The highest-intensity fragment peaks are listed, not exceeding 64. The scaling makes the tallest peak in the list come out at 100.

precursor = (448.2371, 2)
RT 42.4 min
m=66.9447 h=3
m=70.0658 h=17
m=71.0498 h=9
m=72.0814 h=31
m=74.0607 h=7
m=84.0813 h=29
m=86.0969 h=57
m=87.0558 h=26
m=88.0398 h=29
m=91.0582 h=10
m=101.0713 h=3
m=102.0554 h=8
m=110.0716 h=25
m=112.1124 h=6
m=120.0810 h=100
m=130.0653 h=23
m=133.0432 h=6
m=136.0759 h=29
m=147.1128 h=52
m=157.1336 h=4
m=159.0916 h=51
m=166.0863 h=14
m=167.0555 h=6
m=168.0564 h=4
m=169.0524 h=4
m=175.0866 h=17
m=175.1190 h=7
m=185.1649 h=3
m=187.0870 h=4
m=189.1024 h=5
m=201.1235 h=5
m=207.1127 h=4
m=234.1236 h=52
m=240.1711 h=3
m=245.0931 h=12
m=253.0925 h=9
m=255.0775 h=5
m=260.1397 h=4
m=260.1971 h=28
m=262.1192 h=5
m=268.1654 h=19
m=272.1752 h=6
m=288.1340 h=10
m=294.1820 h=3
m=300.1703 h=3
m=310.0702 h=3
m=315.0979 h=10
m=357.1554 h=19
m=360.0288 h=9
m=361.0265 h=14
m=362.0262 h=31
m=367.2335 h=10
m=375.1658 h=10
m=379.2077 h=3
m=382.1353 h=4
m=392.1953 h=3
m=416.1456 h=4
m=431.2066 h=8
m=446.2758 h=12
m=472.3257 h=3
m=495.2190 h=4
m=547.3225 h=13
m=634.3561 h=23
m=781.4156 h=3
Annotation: 147.1128 y_1 +K; 260.1971 y_2 +L; 446.2758 y_3 +W; 547.3225 y_4 +T; 634.3561 y_5 +S; 262.1192 b_2 +NF; 245.0931 b_2-17; 87.0558 a_1; 234.1236 a_2; 260.1397 TW-28 internal; 272.1752 WL-28 internal; 288.1340 TW internal; 300.1703 WL internal; 357.1554 STW-18 internal; 375.1658 STW internal; 74.0607 imm T; 84.0813 imm K-17; 86.0969 imm L/I; 120.0810 imm F; 159.0916 imm W
Sequence: NFSTWLK
Estimated confidence: 0.99
Modified residues: none
Formula: C43H62N10O11
Monoisotopic mass: 894.4600 Da
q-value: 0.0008
Source protein: Moesin (MSN, A0A8C0NFX2)
Residues: 70-76
Species: Canis lupus
Residues the ladder does not order: N1-F2

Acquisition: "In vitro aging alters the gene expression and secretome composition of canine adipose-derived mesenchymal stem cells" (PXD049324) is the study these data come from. The sample under study is from Canis lupus familiaris. Sample details: strain: adipose-derived mesenchymal stem cells; material: secretome (conditioned culture medium); health: healthy donor; medium: serum-free DMEM low glucose, 48 h; extract: TCA/deoxycholate protein precipitation, trypsin digest. Enzyme used for proteolysis: trypsin. MS/MS acquired on Q Exactive Plus.